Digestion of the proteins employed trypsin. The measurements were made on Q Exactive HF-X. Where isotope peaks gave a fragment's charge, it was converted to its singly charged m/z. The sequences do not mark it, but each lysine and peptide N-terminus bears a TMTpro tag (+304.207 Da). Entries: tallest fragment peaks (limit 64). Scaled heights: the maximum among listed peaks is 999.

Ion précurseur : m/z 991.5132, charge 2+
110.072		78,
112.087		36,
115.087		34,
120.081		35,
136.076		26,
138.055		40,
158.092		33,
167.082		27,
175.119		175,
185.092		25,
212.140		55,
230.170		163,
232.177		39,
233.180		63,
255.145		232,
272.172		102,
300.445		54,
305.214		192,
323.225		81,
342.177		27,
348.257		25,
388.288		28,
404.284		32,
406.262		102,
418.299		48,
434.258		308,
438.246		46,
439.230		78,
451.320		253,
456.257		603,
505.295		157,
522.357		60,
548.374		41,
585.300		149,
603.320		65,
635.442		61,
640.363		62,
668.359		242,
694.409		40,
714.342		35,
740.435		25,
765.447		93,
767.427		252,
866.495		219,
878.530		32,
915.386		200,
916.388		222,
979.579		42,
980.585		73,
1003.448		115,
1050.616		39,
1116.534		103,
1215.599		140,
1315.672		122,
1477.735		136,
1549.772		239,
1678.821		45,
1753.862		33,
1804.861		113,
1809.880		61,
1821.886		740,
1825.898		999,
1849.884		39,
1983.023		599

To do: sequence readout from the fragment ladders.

Precursor m/z 991.5132 at 2+ works out to 1981.012 Da neutral mass.

Take water plus a proton (19.018) as the start and read the y series from the C-terminus:
y1 175.119: +156.101 = R
y2 272.172: +97.053 = P
y4 456.257: +184.085 = a gap that could be P + S
y5 585.300: +129.043 = E
y6 714.342: +129.042 = E
y8 1003.448: +289.106 = a gap that could be C + W
y9 1116.534: +113.086 = L/I
y10 1215.599: +99.065 = V
y12 1477.735: +262.136 = a gap that could be V + Y
Subtract the last y ion from the whole peptide (MH+): 504.28 = a gap that could be A + E, or C + P, after taking off the terminal +304.21

Start at 1.007 (a proton) and follow the b series from the N-terminus:
b1 434.258: +433.251 = E with the terminal +304.21
b2 505.295: +71.037 = A
b3 668.359: +163.064 = Y
b4 767.427: +99.068 = V
b5 866.495: +99.068 = V
b6 979.579: +113.084 = L/I
b7 1050.616: +71.037 = A

Given the precursor mass, the b ion at 1050.616 and the y ion at 714.342 break bonds that are 218.07 apart: a gap that could be A + M(+15.99), or M + S

Sequence with mass gaps: EAYVVLA[218.07]EE[184.085]PR. L stands for leucine or isoleucine, which have the same mass.

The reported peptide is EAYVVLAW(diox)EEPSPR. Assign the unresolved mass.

- W(diox): calculated 218.069, observed 218.07
- PS: calculated 184.085, observed 184.085
The whole peptide comes to 1981.012 Da, against 1981.012 measured.

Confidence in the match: good, 90%
Peak labels:
* 112.087 = R-NH3 immonium
* 136.076 = Y immonium
* 158.092 = y1-NH3
* 167.082 = PS-H2O internal
* 175.119 = y1
* 185.092 = PS internal
* 255.145 = y2-NH3
* 272.172 = y2
* 305.214 = whole tag
* 342.177 = y3-NH3
* 406.262 = a1
* 434.258 = b1
* 438.246 = y4-H2O
* 439.230 = y4-NH3
* 456.257 = y4
* 505.295 = b2
* 585.300 = y5
* 640.363 = a3
* 668.359 = b3
* 714.342 = y6
* 767.427 = b4
* 866.495 = b5
* 915.386 = y7-NH3
* 916.388 = y7-NH3 13C
* 979.579 = b6
* 1003.448 = y8
* 1050.616 = b7
* 1116.534 = y9
* 1215.599 = y10
* 1477.735 = y12